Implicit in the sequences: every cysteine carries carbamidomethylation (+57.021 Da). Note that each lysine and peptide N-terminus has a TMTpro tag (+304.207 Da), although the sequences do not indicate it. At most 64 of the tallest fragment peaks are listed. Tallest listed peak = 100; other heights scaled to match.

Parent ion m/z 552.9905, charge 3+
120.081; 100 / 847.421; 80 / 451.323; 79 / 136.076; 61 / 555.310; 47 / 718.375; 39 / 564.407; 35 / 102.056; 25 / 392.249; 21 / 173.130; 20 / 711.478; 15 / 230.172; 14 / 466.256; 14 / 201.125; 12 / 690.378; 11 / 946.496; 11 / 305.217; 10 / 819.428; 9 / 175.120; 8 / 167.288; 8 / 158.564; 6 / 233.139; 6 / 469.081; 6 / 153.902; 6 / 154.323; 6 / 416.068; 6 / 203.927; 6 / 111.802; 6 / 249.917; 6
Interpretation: SYYEVFLK
Conf.: 99%
Modifications: only the fixed ones
Error: +4.6 ppm
Backbone bonds with an ion: 7 of 7
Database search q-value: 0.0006
Neutral mass: 1655.950 Da
Assigned peaks: y1+ (451.323), y2+ (564.407), y3+ (711.478), b1+ (392.249), b2+ (555.310), b3+ (718.375), b4+ (847.421), b5+ (946.496), a3+ (690.378), a4+ (819.428), imm E (102.056), imm F (120.081), imm Y (136.076), whole tag (305.217)

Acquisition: The origin of the sample is Mus musculus. Chronic restraint stress was used to model depression in mice, and proteins of the medial prefrontal cortex were compared between stressed and control mice by TMT-labelled quantitative proteomics. Differential proteins were analysed for functional enrichment, pointing to synaptic function, autophagy and Wnt2b/beta-catenin signalling. Conditions of this sample: material: medial prefrontal cortex. Proteolytic enzyme: trypsin. Measurements were performed with Orbitrap Fusion Lumos as the instrument.